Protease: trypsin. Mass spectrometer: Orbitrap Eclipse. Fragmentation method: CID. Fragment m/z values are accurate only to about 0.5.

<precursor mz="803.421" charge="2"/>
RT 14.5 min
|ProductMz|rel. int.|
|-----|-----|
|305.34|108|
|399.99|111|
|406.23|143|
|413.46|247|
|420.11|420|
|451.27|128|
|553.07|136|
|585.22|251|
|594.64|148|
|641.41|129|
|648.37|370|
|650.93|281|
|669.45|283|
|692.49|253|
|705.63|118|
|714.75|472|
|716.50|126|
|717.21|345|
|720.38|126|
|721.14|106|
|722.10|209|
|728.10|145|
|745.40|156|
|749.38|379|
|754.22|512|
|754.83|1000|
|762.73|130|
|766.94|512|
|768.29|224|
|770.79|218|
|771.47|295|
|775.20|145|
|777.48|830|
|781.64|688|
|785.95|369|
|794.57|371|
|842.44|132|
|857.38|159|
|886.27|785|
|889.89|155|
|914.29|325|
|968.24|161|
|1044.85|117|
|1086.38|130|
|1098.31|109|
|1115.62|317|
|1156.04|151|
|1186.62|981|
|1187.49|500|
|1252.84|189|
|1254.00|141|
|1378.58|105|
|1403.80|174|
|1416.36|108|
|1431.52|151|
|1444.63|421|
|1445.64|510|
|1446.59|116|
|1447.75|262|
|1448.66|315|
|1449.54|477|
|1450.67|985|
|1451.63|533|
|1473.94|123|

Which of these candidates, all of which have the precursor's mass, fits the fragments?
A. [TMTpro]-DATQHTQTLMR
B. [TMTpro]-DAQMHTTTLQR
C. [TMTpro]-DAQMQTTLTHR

The peptide is [TMTpro]-DATQHTQTLMR (A).

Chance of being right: 0.99
Fragment ions:
* 420.11 = b1
* 648.37 = y5
* 650.93 = b9^2
* 692.49 = a4
* 716.50 = b10^2
* 720.38 = b4
* 749.38 = y6
* 794.57 = parent-H2O^2
* 857.38 = b5
* 886.27 = y7
* 1086.38 = b7
* 1115.62 = y9
* 1186.62 = y10
* 1431.52 = b10